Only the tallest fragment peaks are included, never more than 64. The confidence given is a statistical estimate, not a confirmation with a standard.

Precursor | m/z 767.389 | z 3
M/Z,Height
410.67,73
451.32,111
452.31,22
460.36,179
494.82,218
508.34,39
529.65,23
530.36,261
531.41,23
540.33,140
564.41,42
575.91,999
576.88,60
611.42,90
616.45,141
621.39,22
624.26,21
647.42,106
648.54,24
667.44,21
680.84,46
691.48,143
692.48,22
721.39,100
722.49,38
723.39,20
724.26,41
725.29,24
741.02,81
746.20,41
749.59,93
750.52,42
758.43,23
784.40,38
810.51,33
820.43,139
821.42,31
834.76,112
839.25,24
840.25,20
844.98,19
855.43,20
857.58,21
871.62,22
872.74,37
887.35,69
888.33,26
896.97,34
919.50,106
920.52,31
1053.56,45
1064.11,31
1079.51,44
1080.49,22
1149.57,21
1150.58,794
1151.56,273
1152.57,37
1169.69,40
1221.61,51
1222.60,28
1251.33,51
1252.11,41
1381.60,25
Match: (+304.21)-ADTEVVC(+57.02)APPTAYIDFAR, 0.99
Modified residues: a TMTpro tag on the N-terminus and carbamidomethylation on C7; Elemental formula: C96[13C]7H159N23[15N]2O32S; Intensity explained: 58%; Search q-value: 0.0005; Protein match: Triosephosphate isomerase (TPI1, P60174); Neutral mass: 2299.145 Da; Peptide ends: one end was not made by the enzyme
Fragment annotation:
m/z 460.36: b6^2+
m/z 508.34: y4
m/z 540.33: b7^2+
m/z 564.41: a3
m/z 575.91: y10^2+
m/z 611.42: y11^2+
m/z 621.39: y5
m/z 691.48: y12^2+
m/z 721.39: b4
m/z 722.49: b4 isotope
m/z 741.02: y13^2+
m/z 784.40: y6
m/z 820.43: b5
m/z 821.42: b5 isotope
m/z 855.43: y7
m/z 919.50: b6
m/z 920.52: b6 isotope
m/z 1053.56: y9
m/z 1079.51: b7
m/z 1080.49: b7 isotope
m/z 1150.58: y10 or b8
m/z 1221.61: y11
m/z 1222.60: y11 isotope
m/z 1381.60: y12

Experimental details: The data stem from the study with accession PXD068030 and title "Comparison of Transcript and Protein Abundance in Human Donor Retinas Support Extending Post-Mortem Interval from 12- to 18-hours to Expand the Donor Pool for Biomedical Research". The sample material stems from Homo sapiens. The sample: material: retina (macular punch inferior to fovea); mixed in multiplex: post-mortem interval 12 h and 18 h, 7 donors; fraction: high pH fraction 22% acetonitrile. Enzyme: trypsin. The fragmentation method was CID, and the measurements were made on Orbitrap Eclipse. Fragment masses are of low resolution, good to about 0.5 m/z.